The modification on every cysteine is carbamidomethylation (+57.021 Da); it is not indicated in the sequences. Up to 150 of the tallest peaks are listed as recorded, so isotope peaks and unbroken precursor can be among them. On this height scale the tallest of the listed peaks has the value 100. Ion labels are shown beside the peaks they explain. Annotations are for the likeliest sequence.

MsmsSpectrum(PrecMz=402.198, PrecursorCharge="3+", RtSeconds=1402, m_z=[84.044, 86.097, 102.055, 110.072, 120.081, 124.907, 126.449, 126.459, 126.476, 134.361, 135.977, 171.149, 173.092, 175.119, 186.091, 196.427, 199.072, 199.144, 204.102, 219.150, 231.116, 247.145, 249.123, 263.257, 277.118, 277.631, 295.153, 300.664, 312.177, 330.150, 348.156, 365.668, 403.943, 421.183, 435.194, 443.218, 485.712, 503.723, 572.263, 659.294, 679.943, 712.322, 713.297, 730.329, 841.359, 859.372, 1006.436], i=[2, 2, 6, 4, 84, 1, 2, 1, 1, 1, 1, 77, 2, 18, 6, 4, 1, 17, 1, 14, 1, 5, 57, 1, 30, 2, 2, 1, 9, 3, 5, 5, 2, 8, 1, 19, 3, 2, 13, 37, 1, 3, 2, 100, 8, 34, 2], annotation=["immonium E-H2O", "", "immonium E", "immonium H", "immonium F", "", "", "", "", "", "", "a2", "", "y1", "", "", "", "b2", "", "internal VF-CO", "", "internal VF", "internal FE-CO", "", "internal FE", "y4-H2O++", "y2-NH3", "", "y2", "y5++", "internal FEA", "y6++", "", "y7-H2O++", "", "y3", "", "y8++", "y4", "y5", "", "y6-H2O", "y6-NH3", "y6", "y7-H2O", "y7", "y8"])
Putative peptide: VVFEASEMHR 0.99
Intensity explained: 94%
Backbone bonds with an ion: 8 of 9
Protein's organism: Sordaria macrospora
Residues whose order the peaks leave open: none

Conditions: The sample analysed here came from Sordaria macrospora. Sample conditions: strain: R19027 (wild type); genotype: wild type; genome: PRJNA391581; material: mycelium; time: 7 days; medium: BMM liquid medium; method: trypsin digestion, pH 8. The digest was prepared with trypsin.